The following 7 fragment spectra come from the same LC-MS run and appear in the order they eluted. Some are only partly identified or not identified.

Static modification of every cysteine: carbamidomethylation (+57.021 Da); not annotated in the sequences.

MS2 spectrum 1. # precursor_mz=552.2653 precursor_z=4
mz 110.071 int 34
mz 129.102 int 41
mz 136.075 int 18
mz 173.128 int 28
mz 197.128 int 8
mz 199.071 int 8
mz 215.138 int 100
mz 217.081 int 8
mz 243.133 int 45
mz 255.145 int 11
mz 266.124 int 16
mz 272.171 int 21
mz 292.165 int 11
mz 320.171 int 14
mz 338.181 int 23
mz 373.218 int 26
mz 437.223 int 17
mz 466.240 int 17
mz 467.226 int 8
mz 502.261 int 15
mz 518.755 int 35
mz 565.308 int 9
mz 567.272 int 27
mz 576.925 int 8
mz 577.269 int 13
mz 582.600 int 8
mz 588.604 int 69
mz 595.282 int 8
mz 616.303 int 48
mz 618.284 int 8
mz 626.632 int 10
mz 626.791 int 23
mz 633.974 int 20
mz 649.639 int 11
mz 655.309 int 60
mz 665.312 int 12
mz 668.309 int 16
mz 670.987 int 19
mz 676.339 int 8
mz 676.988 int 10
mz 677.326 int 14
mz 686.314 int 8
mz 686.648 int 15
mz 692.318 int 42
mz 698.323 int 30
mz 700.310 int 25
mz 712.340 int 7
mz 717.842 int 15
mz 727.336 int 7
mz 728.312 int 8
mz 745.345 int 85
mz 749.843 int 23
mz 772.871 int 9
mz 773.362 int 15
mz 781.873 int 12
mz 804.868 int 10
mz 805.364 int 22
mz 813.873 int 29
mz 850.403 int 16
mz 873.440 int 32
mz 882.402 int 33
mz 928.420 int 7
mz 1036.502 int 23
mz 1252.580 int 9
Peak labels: 272.17 is y2, 373.22 is y3, 502.26 is y4, 616.30 is y5, 745.35 is y6, 873.44 is y7, 437.22 is y7++, 1036.50 is y8, 518.76 is y8++, 1252.58 is y10, 626.79 is y10++, 700.31 is y11++, 749.84 is y12++, 813.87 is y13++, 882.40 is y14++, 588.60 is y14+++, 655.31 is y16+++, 698.32 is y17+++, 243.13 is b2, 255.15 is y2-NH3, 727.34 is y6-H2O, 728.31 is y6-NH3, 618.28 is y10-NH3++, 668.31 is y11-CH4SO++, 717.84 is y12-CH4SO++, 781.87 is y13-CH4SO++, 804.87 is y13-H2O++, 805.36 is y13-NH3++, 850.40 is y14-CH4SO++, 215.14 is a2, 199.07 is internal-ES-H2O, 217.08 is internal-ES, 266.12 is internal-HQ, 292.17 is internal-YK, 320.17 is internal-SIH-H2O, 338.18 is internal-SIH, 466.24 is internal-SIHQ, 467.23 is internal-ESIH, 110.07 is imm. H, 136.08 is imm. Y
First choice: LESIHQVM[Oxidation]SEYKENETPR
Estimated probability: 99%
Elemental formula: C93H148N26O34S
Protein match: Putative ankyrin repeat domain-containing protein 26-like protein (ANKRD26P1, Q6NSI1)
Position in protein: 213-230
Neutral mass: 2205.032 Da

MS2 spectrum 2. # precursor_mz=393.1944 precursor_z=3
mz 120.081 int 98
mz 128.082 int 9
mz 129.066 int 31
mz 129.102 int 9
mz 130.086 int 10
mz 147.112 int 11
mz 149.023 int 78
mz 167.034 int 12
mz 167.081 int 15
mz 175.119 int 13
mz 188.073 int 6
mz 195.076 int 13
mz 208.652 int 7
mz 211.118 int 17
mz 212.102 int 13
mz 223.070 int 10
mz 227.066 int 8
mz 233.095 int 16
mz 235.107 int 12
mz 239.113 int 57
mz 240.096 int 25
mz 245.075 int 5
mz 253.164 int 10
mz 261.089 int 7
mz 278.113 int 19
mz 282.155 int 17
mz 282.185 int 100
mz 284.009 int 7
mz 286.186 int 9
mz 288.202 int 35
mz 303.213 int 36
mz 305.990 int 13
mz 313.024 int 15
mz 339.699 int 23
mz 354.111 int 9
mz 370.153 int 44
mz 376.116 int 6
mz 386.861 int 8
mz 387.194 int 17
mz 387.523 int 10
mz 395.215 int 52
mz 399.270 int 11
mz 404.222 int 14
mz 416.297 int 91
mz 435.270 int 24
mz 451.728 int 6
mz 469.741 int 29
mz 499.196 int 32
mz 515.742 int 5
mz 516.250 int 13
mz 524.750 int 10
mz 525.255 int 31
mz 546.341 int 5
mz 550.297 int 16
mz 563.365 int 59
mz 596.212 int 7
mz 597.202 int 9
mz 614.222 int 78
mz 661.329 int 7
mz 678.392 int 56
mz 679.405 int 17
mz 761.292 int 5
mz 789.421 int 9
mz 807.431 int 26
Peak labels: 147.11 is y1, 303.21 is y2, 416.30 is y3, 208.65 is y3++, 563.37 is y4, 282.19 is y4++, 678.39 is y5, 339.70 is y5++, 807.43 is y6, 404.22 is y6++, 469.74 is y7++, 240.10 is b2, 129.10 is y1-H2O, 130.09 is y1-NH3, 286.19 is y2-NH3, 399.27 is y3-NH3, 546.34 is y4-NH3, 789.42 is y6-H2O, 395.22 is y6-H2O++, 525.26 is y8-NH3++, 223.07 is b2-NH3, 354.11 is b3-NH3, 597.20 is b5-H2O, 212.10 is a2, 387.19 is prec-H2O+++, 227.07 is internal-ED-H2O, 233.10 is internal-ME-CO, 245.08 is internal-ED, 261.09 is internal-ME, 376.12 is internal-MED, 120.08 is imm. F
First choice: [Gln->pyro-Glu]-QQMEDFLRK
Estimated probability: 99%
Elemental formula: C51H80N14O16S
Protein match: Putative ankyrin repeat domain-containing protein 26-like protein (ANKRD26P1, Q6NSI1)
Position in protein: 195-203
Neutral mass: 1176.561 Da

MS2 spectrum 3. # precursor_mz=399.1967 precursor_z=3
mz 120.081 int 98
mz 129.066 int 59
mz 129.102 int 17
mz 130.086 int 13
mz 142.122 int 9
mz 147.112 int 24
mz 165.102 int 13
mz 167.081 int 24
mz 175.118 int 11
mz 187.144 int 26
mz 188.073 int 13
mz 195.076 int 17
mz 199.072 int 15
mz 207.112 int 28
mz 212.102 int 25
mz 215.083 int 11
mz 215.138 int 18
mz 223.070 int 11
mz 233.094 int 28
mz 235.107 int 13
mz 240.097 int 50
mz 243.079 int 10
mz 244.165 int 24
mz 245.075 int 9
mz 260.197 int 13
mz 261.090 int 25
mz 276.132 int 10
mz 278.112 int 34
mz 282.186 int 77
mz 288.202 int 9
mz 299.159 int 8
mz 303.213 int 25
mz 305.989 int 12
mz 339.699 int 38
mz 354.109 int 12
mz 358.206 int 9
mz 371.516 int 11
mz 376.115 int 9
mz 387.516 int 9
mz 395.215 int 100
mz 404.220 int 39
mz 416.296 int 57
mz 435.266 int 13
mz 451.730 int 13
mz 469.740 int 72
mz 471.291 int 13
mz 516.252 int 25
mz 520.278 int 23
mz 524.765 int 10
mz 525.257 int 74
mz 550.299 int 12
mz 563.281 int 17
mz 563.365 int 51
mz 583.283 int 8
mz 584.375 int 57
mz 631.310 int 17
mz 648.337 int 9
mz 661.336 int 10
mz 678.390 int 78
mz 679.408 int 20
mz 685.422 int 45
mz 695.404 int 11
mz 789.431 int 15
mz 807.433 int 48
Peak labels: 147.11 is y1, 303.21 is y2, 416.30 is y3, 563.37 is y4, 282.19 is y4++, 678.39 is y5, 339.70 is y5++, 807.43 is y6, 404.22 is y6++, 469.74 is y7++, 129.10 is y1-H2O, 130.09 is y1-NH3, 395.22 is y6-H2O++, 524.77 is y8-H2O++, 525.26 is y8-NH3++, 240.10 is b2-H2O, 233.09 is internal-ME-CO, 243.08 is internal-ME-H2O, 245.08 is internal-ED, 261.09 is internal-ME, 376.12 is internal-MED, 120.08 is imm. F
First choice: Q[Deamidated]QMEDFLRK
Estimated probability: 80%
Other possibilities: QQ[Deamidated]MEDFLRK (20%)
Protein match: Putative ankyrin repeat domain-containing protein 26-like protein (ANKRD26P1, Q6NSI1)
Position in protein: 195-203
Neutral mass: 1194.568 Da

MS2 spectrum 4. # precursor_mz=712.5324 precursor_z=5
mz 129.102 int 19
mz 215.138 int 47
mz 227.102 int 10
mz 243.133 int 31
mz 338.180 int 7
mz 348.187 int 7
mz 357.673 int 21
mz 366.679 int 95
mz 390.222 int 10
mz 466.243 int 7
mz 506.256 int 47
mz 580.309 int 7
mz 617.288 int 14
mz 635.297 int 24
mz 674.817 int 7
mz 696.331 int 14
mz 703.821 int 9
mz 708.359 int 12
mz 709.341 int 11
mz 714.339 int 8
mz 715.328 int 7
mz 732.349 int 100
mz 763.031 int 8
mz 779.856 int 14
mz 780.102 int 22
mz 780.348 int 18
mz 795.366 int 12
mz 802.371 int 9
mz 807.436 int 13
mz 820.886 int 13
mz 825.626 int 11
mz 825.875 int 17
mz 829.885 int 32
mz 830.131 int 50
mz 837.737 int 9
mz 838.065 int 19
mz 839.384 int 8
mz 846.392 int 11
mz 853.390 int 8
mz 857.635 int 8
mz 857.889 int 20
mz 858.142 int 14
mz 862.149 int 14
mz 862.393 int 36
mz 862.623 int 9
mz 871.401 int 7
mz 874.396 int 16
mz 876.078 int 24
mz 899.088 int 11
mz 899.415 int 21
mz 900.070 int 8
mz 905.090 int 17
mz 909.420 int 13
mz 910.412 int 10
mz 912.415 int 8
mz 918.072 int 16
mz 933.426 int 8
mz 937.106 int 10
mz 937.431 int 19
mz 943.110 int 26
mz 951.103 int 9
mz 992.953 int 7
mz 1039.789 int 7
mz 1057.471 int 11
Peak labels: 348.19 is y3, 506.26 is y5, 635.30 is y6, 732.35 is y7, 366.68 is y7++, 846.39 is y8, 933.43 is y9, 820.89 is y15++, 871.40 is y16++, 992.95 is y18++, 1057.47 is y19++, 802.37 is y21+++, 874.40 is y23+++, 918.07 is y24+++, 951.10 is y25+++, 243.13 is b2, 580.31 is b5, 708.36 is b6, 807.44 is b7, 909.42 is b15++, 763.03 is b19+++, 795.37 is b20+++, 838.07 is b21+++, 876.08 is b22+++, 905.09 is b23+++, 943.11 is b24+++, 129.10 is y1-H2O, 617.29 is y6-H2O, 714.34 is y7-H2O, 715.33 is y7-NH3, 357.67 is y7-H2O++, 862.39 is y16-H2O++, 215.14 is a2, 227.10 is internal-PE, 338.18 is internal-SIH, 466.24 is internal-SIHQ
First choice: LESIHQVMSEYKENETPRN[Deamidated]PQNSNPEGTSNK
Estimated probability: 35%
Other possibilities: LESIHQVMSEYKENETPRNPQN[Deamidated]SNPEGTSNK (35%); LESIHQVMSEYKENETPRNPQ[Deamidated]NSNPEGTSNK (25%)
Protein match: Putative ankyrin repeat domain-containing protein 26-like protein (ANKRD26P1, Q6NSI1)
Position in protein: 213-243
Neutral mass: 3557.626 Da

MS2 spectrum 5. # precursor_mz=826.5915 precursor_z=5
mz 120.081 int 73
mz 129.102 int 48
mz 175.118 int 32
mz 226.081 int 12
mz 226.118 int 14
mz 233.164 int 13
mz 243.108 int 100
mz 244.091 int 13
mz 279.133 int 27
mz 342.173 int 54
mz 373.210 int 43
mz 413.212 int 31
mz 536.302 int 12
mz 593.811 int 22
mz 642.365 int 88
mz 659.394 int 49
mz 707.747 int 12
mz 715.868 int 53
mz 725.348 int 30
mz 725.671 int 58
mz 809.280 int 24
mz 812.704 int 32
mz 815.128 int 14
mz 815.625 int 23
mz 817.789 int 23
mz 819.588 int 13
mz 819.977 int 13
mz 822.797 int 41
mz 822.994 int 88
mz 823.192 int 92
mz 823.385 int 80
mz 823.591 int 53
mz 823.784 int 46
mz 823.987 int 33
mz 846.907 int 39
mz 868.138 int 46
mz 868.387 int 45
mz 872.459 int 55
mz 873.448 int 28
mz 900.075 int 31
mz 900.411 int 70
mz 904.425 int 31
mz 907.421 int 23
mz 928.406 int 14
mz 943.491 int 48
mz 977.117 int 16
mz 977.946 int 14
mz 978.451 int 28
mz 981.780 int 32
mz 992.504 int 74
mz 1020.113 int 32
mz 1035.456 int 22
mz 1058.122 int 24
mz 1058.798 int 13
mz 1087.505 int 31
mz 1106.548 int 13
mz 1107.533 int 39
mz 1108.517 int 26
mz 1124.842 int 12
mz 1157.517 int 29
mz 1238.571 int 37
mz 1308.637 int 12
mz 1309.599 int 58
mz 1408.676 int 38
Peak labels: 175.12 is y1, 642.37 is y6, 872.46 is y8, 943.49 is y9, 715.87 is y13++, 846.91 is y15++, 904.43 is y16++, 977.95 is y17++, 1035.46 is y18++, 900.41 is y24+++, 1058.12 is y28+++, 1124.84 is y30+++, 659.39 is b5, 536.30 is b9++, 593.81 is b10++, 1087.51 is b19++, 725.35 is b19+++, 812.70 is b21+++, 900.08 is b23+++, 822.80 is prec-H2O^5, 822.99 is prec-NH3^5, 243.11 is internal-ANG, 120.08 is imm. F, 823.19 is prec-NH3^5 isotope, 823.39 is prec-NH3^5 2nd isotope, 823.59 is prec-NH3^5 3rd isotope, 978.45 is y17++ isotope
First choice: RLFNKPSIDDSRPMSANEDFDFDTEEKATEPANGKR at M+1
Estimated probability: 90%
Elemental formula: C175H271N51O63S
Protein match: Putative ankyrin repeat domain-containing protein 26-like protein (ANKRD26P1, Q6NSI1)
Position in protein: 266-301
Neutral mass: 4127.921 Da (M+1 peak)

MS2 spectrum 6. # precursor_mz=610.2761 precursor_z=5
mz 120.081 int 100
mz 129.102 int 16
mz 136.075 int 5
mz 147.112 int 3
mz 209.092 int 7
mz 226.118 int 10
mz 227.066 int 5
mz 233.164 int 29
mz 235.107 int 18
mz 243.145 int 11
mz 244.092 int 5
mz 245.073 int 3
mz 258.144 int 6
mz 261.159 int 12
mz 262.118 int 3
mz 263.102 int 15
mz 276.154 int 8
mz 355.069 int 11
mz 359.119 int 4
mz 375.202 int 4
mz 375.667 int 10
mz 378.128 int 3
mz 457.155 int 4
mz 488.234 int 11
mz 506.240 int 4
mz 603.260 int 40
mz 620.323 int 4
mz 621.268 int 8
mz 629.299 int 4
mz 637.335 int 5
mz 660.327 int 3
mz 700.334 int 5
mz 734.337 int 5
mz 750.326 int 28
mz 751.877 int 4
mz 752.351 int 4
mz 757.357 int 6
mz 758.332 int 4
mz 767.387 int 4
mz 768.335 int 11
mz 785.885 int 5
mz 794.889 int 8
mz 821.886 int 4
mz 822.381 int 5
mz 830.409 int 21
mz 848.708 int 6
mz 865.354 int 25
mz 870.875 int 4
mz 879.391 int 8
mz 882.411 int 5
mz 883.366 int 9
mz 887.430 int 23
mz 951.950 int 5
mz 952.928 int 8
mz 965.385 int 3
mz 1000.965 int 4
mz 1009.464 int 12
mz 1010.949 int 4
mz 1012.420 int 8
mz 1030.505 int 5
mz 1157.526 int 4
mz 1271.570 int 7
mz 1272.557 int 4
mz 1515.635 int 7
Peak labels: 147.11 is y1, 276.15 is y2, 506.24 is y4, 621.27 is y5, 768.34 is y6, 883.37 is y7, 261.16 is b2, 375.20 is b3, 794.89 is b14++, 830.41 is b15++, 887.43 is b16++, 951.95 is b17++, 1009.46 is b18++, 1271.57 is b22++, 129.10 is y1-H2O, 258.14 is y2-H2O, 488.23 is y4-H2O, 603.26 is y5-H2O, 750.33 is y6-H2O, 375.67 is y6-H2O++, 865.35 is y7-H2O, 1012.42 is y8-H2O, 785.89 is b14-H2O++, 233.16 is a2, 235.11 is internal-DF-CO, 243.15 is internal-NK, 244.09 is internal-NE, 262.12 is internal-FN, 263.10 is internal-DF, 359.12 is internal-NED, 378.13 is internal-DFD, 120.08 is imm. F
First choice: LFNKPSIDDSRPMSANEDFDFDTEEK
Estimated probability: 99%
Elemental formula: C131H195N33O49S
Protein match: Putative ankyrin repeat domain-containing protein 26-like protein (ANKRD26P1, Q6NSI1)
Position in protein: 267-292
Neutral mass: 3046.344 Da

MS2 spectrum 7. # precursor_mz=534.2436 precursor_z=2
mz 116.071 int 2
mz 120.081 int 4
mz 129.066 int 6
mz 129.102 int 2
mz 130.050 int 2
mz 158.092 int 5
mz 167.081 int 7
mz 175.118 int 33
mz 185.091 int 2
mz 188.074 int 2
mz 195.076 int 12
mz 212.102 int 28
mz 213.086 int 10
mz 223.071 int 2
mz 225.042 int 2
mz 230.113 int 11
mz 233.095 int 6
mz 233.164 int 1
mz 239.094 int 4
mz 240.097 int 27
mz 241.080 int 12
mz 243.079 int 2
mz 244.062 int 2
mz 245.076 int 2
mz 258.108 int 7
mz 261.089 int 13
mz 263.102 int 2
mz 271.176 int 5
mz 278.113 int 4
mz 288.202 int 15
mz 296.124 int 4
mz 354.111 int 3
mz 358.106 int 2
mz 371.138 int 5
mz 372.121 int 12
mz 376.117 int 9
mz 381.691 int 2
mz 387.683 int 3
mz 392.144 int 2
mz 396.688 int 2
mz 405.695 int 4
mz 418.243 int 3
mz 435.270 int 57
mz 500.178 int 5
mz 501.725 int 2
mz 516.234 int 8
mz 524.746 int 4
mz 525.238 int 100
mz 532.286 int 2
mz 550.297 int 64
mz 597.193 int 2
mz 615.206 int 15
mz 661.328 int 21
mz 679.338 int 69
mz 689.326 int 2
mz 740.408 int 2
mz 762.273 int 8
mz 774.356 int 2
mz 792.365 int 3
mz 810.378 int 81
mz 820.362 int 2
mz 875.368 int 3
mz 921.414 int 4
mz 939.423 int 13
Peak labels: 175.12 is y1, 288.20 is y2, 435.27 is y3, 550.30 is y4, 679.34 is y5, 810.38 is y6, 405.70 is y6++, 939.42 is y7, 258.11 is b2, 158.09 is y1-NH3, 271.18 is y2-NH3, 418.24 is y3-NH3, 532.29 is y4-H2O, 661.33 is y5-H2O, 792.37 is y6-H2O, 396.69 is y6-H2O++, 921.41 is y7-H2O, 240.10 is b2-H2O, 241.08 is b2-NH3, 371.14 is b3-H2O, 372.12 is b3-NH3, 500.18 is b4-H2O, 615.21 is b5-H2O, 762.27 is b6-H2O, 230.11 is a2, 525.24 is prec-H2O++, 233.10 is internal-Q[Deamidated]M-CO, 245.08 is internal-ED, 261.09 is internal-Q[Deamidated]M, 263.10 is internal-DF, 358.11 is internal-MED-H2O, 376.12 is internal-MED, 392.14 is internal-EDF, 120.08 is imm. F
First choice: QQ[Deamidated]MEDFLR
Estimated probability: 95%
Elemental formula: C45H70N12O16S
Protein match: Putative ankyrin repeat domain-containing protein 26-like protein (ANKRD26P1, Q6NSI1)
Position in protein: 195-202
Neutral mass: 1066.473 Da

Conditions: Taxonomy: Homo sapiens. Digest: trypsin. Fragmentation by HCD.